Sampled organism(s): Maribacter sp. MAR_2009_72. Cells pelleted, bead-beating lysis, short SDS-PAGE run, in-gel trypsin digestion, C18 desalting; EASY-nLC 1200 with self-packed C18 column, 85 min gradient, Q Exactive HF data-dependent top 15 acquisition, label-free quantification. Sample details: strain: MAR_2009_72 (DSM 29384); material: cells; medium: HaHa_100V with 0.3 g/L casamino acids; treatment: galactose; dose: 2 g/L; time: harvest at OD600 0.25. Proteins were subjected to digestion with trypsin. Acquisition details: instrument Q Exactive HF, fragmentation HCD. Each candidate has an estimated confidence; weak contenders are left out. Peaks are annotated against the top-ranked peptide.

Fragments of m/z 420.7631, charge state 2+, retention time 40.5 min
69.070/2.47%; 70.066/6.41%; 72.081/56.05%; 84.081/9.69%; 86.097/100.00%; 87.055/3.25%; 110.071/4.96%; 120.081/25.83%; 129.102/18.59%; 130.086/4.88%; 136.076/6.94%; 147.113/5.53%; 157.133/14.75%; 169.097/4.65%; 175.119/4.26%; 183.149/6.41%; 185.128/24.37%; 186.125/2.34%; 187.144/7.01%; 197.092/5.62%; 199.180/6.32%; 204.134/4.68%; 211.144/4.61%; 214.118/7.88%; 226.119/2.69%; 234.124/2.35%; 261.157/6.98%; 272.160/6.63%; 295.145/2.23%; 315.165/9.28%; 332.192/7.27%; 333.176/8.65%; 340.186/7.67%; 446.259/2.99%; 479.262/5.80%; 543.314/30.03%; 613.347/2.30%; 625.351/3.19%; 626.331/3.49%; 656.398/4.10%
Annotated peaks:
- imm. P, 70.066
- imm. K-NH3, 84.081
- imm. L/I, 86.097
- y1-H2O, 129.102
- y1-NH3, 130.086
- y1, 147.113
- a2, 157.133
- int IP-CO, 183.149
- b2, 185.128
- y2-H2O, 186.125
- y2, 204.134
- int IP, 211.144
- y5^2, 272.160
- y3-H2O, 315.165
- y3, 333.176
- int PIE, 340.186
- y4, 446.259
- y5, 543.314
- y6, 656.398
Best candidate: LAIPIEGK
How sure: high
Modified residues: none; Formula: C39H69N9O11; Mass error: -0.0 ppm; Share of listed intensity explained: 61%; Cleavages seen: 6 of 7; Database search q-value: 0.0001; Measured neutral mass: 839.512 Da; Order not fixed by the main ion series: L1-A2